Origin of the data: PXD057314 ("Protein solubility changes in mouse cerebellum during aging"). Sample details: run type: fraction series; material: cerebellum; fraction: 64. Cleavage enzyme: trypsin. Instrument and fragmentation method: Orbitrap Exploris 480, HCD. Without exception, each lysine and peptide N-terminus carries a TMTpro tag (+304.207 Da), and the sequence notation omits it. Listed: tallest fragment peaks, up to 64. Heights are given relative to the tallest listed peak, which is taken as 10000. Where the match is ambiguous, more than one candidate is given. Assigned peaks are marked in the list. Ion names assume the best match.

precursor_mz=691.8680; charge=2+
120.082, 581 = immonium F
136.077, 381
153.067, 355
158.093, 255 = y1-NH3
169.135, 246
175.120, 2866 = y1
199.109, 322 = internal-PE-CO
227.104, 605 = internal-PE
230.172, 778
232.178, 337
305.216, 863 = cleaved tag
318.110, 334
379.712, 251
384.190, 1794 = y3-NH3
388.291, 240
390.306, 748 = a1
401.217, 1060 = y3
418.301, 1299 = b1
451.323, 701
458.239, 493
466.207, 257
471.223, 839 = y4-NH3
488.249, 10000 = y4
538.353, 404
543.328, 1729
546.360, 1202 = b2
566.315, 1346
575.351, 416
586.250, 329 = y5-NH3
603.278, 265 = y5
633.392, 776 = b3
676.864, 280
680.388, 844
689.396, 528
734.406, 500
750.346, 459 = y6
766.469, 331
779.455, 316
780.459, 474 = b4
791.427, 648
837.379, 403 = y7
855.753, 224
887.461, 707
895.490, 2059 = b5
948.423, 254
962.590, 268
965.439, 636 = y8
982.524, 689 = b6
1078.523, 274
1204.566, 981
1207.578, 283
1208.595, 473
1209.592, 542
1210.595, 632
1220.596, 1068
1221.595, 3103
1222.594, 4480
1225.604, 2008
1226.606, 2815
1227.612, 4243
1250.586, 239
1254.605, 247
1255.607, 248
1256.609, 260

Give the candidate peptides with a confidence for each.
LQSFDSPER
How sure: 99%

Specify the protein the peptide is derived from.
RNA binding motif protein 6 (Rbm6, S4R1W5), residues 1015 to 1023.

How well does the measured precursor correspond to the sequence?
The expected m/z is 691.8654, making the error +3.8 ppm.

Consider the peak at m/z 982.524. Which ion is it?
At m/z 982.524: b6, corresponding to the first 6 residues (LQSFDS), charge 1+.